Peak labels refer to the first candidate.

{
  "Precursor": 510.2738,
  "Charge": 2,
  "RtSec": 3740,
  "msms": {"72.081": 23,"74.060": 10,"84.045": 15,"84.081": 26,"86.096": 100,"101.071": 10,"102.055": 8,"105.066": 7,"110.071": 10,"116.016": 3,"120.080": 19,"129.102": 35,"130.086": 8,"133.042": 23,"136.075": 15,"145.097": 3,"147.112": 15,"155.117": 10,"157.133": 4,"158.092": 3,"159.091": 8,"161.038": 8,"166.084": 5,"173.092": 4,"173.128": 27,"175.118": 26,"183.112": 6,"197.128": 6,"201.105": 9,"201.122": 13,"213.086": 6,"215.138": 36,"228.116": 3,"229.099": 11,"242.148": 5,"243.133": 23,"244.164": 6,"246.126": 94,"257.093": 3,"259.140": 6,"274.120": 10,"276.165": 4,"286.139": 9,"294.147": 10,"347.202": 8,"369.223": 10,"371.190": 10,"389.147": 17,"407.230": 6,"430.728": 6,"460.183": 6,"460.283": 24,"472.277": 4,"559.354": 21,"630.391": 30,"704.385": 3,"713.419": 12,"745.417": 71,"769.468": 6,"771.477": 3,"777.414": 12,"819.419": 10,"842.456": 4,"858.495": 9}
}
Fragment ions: 175.118 y1+, 276.165 y2+, 347.202 y3+, 460.283 y4+, 559.354 y5+, 630.391 y6+, 745.417 y7+, 858.495 y8+, 274.120 b2+, 389.147 b3+, 460.183 b4+, 158.092 y1-NH3+, 259.140 y2-NH3+, 133.042 a1+, 246.126 a2+, 145.097 int(AT-CO), 173.092 int(AT), 286.139 int(DAV), 72.081 V immonium, 74.060 T immonium, 86.096 L/I immonium
Top candidate: C[Carbamidomethyl]LDAVIATR selected as M+1 [high, 90%]; or LELQEIM[Oxidation]K [very low, 5%]
The evidence is split between these peptides.
Modifications: carbamidomethylation on C1
Elemental formula: C42H75N13O14S
Theoretical neutral mass: 1017.5277 Da
Order not shown by the fragments: none

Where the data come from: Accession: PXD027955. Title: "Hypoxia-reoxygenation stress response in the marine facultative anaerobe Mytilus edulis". The biological material was derived from Mytilus edulis. Conditions of this sample: material: digestive gland mitochondria; extract: phosphoprotein enrichment; treatment: hypoxia-reoxygenation (10 min anoxia, 15 min reoxygenation). Proteolytic enzyme: trypsin. Note that the instrument was Q Exactive.